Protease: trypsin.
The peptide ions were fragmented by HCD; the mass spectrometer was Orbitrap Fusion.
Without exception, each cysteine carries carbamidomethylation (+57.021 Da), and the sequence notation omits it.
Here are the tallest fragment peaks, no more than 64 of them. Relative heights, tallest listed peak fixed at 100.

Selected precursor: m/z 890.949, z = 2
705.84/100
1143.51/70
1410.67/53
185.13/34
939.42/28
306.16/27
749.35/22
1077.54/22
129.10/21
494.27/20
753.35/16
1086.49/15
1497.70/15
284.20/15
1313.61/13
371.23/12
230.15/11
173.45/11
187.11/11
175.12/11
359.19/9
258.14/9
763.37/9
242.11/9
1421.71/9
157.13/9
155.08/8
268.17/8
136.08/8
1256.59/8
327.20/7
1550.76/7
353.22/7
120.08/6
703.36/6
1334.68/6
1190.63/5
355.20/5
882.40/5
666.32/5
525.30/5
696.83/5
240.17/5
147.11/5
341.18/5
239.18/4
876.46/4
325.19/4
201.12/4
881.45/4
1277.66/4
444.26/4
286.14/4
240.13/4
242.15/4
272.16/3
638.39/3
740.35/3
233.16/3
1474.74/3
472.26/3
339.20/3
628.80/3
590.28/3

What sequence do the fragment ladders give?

The neutral mass calculated from the precursor m/z 890.949 and charge 2+ is 1779.883 Da.

y series read C-terminus first; origin at water plus a proton (19.018):
y1 175.12: +156.10 = R
y(n) 494.27: +319.15 = possibly R + Y
y(n) 666.32: +172.05 = possibly D + G
y(n) 753.35: +87.03 = S
y(n) 882.40: +129.05 = E
y(n) 939.42: +57.02 = G
y(n) 1086.49: +147.07 = F
y(n) 1143.51: +57.02 = G
y(n) 1256.59: +113.08 = L/I
y(n) 1313.61: +57.02 = G
y(n) 1410.67: +97.06 = P
y(n) 1497.70: +87.03 = S
End of the y ladder to MH+: 283.19 = residues left unassigned

Starting from a proton (1.007), the b series reads from the N-terminus:
b2 185.13: +184.12 = possibly A + L/I
b3 284.20: +99.07 = V
b4 371.23: +87.03 = S
b6 525.30: +154.07 = possibly G + P
b7 638.39: +113.09 = L/I

What the steps support is <gap 184.12>VSPGLGFGES<gap 172.05><gap 319.15>R; they leave the rest open. Leu and Ile weigh the same, so both are written L.

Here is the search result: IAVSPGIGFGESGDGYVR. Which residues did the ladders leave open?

IA weighs 184.121, for the gap of 184.12.
GD weighs 172.048, for the gap of 172.05.
GYV weighs 319.153, for the gap of 319.15.
Peptide mass: 1779.879 Da (calculated).

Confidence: 99%
Ion assignments: F immonium at 120.08, Y immonium at 136.08, int(PG) at 155.08, a2 at 157.13, y1 at 175.12, b2 at 185.13, int(VS) at 187.11, int(AVS-H2O) at 240.13, int(SPG) at 242.11, int(AVS) at 258.14, int(PGI) at 268.17, b3 at 284.20, int(PGIG) at 325.19, int(VSPG) at 341.18, b4-H2O at 353.22, int(AVSP) at 355.20, b4 at 371.23, int(PGIGF) at 472.26, y4 at 494.27, b6 at 525.30, y12^2 at 628.80, b7 at 638.39, y6 at 666.32, y14-H2O^2 at 696.83, y14^2 at 705.84, y15-H2O^2 at 740.35, y15^2 at 749.35, y7 at 753.35, y8 at 882.40, y9 at 939.42, y10 at 1086.49, y11 at 1143.51, y12 at 1256.59, y13 at 1313.61, y14 at 1410.67, y15 at 1497.70